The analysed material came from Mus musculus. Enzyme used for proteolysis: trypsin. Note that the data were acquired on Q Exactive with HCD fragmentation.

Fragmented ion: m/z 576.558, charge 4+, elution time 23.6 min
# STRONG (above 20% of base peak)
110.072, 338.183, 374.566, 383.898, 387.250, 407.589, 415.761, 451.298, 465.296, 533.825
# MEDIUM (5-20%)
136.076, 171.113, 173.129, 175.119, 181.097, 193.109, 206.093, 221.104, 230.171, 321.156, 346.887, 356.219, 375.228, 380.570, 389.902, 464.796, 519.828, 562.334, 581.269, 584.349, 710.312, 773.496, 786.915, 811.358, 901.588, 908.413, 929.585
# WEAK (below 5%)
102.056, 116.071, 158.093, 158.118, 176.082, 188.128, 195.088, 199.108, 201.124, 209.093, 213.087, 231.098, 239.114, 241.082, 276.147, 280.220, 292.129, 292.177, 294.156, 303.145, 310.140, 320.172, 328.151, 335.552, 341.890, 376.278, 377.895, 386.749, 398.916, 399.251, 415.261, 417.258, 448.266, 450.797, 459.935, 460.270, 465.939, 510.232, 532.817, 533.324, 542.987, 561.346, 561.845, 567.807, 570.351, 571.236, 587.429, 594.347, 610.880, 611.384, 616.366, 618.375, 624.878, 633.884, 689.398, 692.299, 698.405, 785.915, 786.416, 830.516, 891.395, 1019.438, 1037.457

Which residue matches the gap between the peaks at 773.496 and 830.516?
Between the peaks lies a gap of 57.020, matching glycine (G), for which the residue mass is 57.021.

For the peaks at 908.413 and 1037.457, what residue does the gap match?
The separation is 129.044, consistent with glutamate (E) at residue mass 129.043.

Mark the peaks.
102.056  immonium E
110.072  immonium H
136.076  immonium Y
158.093  y1-NH3
171.113  internal PT-CO
173.129  internal TV-CO
175.119  y1
181.097  internal PT-H2O
199.108  internal PT
201.124  internal TV
213.087  internal TE-H2O
221.104  internal HT-H2O
230.171  whole tag
231.098  internal TE
239.114  internal HT
294.156  internal GVH
310.140  internal EPT-H2O
320.172  y2-H2O
321.156  y2-NH3
328.151  internal EPT
338.183  y2
356.219  b6^3
387.250  b3^2
389.902  b7^3
415.761  b4^2
465.296  b5^2
465.939  b9^3
510.232  y4
533.825  b6^2
571.236  internal PTEAGD
581.269  y5
584.349  b7^2
587.429  b1
624.878  b8-H2O^2
633.884  b8^2
689.398  b9-H2O^2
692.299  y6-H2O
698.405  b9^2
710.312  y6
773.496  b3
811.358  y7
830.516  b4
901.588  a5
908.413  y8
929.585  b5
1019.438  y9-H2O
1037.457  y9

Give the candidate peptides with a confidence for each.
[+229.1629]-K[+229.1629]ADGVHTVEPTEAGDYR [99%]

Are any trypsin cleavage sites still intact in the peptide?
The missed-cleavage count is 1, with no cut after K1.

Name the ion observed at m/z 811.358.
The signal at m/z 811.358 is annotated y7: the last 7 residues (TEAGDYR), charge 1+.

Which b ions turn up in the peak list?
b1, b3, b4, b5, b6, b7, b8 and b9.